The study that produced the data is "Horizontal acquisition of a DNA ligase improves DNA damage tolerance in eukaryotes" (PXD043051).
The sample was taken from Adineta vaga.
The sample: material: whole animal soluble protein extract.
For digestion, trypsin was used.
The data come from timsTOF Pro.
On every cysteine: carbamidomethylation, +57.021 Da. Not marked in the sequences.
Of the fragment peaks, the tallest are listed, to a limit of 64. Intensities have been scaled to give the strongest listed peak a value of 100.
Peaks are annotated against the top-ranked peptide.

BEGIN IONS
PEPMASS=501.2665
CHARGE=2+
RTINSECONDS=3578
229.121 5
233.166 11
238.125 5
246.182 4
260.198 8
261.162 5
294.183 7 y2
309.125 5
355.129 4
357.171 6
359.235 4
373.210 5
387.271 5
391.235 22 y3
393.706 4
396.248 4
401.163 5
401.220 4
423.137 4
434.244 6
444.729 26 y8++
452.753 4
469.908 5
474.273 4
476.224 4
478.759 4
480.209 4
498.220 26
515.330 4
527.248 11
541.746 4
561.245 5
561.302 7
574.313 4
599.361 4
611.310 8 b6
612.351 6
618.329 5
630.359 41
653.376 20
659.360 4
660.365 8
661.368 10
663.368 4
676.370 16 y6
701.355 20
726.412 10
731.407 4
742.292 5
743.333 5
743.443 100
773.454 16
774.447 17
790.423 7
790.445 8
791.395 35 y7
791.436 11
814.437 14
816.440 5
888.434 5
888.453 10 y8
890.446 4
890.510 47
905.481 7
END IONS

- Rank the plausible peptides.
  1. LPDGLDPFK | 0.90
2. IPDETGKNK | 0.05

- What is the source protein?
  Alcohol dehydrogenase (EDS130_LOCUS30641, A0A815DRH3, Adineta ricciae), residues 139 to 147.

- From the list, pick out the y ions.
  y2, y3, y6, y7 and y8.

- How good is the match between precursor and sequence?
  That is an error of -4.5 ppm, since the calculated m/z is 501.2687.